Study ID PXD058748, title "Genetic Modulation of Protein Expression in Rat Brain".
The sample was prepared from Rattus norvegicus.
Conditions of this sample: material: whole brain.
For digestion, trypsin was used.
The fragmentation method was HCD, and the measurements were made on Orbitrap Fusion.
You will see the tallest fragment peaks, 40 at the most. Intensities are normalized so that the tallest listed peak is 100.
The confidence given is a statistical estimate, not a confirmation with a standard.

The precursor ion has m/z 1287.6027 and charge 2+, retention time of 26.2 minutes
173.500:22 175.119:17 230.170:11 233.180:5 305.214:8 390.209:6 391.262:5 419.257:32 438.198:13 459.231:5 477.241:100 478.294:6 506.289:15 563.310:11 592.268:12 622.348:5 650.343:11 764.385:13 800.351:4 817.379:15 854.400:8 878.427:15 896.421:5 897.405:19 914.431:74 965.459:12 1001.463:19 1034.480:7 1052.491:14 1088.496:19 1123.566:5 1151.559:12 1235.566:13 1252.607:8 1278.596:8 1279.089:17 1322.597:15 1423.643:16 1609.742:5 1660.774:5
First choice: [+304.2071]-NSGSNNSSVTSFSSPPQDSSQR, probability 99%
Modified residues: a TMTpro tag on the N-terminus | Elemental formula: C97[13C]7H165N31[15N]2O43 | Theoretical neutral mass: 2573.1915 Da | Precursor error: -0.2 ppm | Protein: WD repeat domain 47 (Wdr47, G3V9M3) | Location: 518-539 | Species: Rattus norvegicus
Annotated peaks:
mz,ion
477.241,y4
914.431,y8
419.257,b1
1001.463,y9
897.405,y8-NH3
1088.496,y10
175.119,y1
1279.089,prec-NH3²⁺
1423.643,y13
878.427,b6
506.289,b2
817.379,y7
1322.597,y12
1052.491,b8
1235.566,y11
764.385,b5
438.198,int. PPQD
965.459,b7
1151.559,b9
592.268,y5
563.310,b3
650.343,b4
1252.607,b10
1278.596,prec-H2O²⁺
305.214,tag ion
1034.480,b8-H2O
390.209,y3
478.294,a2
1660.774,b14
1609.742,y15
896.421,y8-H2O
622.348,a4
1123.566,a9
459.231,y4-H2O
391.262,a1
800.351,y7-NH3